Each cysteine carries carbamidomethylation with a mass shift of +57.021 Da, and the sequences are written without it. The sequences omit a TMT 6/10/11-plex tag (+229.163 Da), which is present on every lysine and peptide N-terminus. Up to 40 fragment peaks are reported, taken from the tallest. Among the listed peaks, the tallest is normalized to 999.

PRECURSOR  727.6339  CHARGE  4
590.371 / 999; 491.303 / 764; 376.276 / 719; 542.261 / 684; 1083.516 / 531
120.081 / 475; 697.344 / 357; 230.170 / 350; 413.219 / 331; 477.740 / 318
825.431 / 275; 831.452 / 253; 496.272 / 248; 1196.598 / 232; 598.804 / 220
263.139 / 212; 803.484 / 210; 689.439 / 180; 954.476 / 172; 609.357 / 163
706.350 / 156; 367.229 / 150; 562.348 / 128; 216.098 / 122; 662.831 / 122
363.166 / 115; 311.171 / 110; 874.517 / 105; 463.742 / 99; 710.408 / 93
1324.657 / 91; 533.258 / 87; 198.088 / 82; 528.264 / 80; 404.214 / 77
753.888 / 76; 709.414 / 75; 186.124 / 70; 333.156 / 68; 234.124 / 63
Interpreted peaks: {"imm F": 120.081, "internal QS-H2O": 198.088, "internal QS": 216.098, "tag ion": 230.170, "internal NFA": 333.156, "internal FTN": 363.166, "b1": 367.229, "y1": 376.276, "b5-H2O^2": 404.214, "b5^2": 413.219, "b6^2": 477.740, "y2": 491.303, "b2": 496.272, "b7-H2O^2": 533.258, "b7^2": 542.261, "y3": 590.371, "b8^2": 598.804, "b3": 609.357, "b9^2": 662.831, "y4": 689.439, "b10-H2O^2": 697.344, "b10^2": 706.350, "b4": 710.408, "b11-H2O^2": 753.888, "y5": 803.484, "b5": 825.431, "y6": 874.517, "b6": 954.476, "b7": 1083.516, "b8": 1196.598, "b9": 1324.657}
Hits:
1) HELTDEELQSLFTNFANVVDK | 99%
Formula: C124[13C]8H205N29[15N]2O42
Backbone bonds with an ion: 16 of 20
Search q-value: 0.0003
Protein match: Afamin (AFM, P43652)
Location: 559-579
Observed mass: 2906.506 Da
Order taken from the database: L11-F15

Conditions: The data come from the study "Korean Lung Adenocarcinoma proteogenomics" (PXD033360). Biological source: Homo sapiens. Conditions of this sample: material: lung tissue; clinical group: never-smoker lung adenocarcinoma without EGFR or ALK alteration; extract: tryptic peptides, high-pH reversed-phase fraction, global proteome; fraction: 12. Enzyme used for proteolysis: trypsin. Tandem mass spectra were obtained on Q Exactive by means of HCD fragmentation.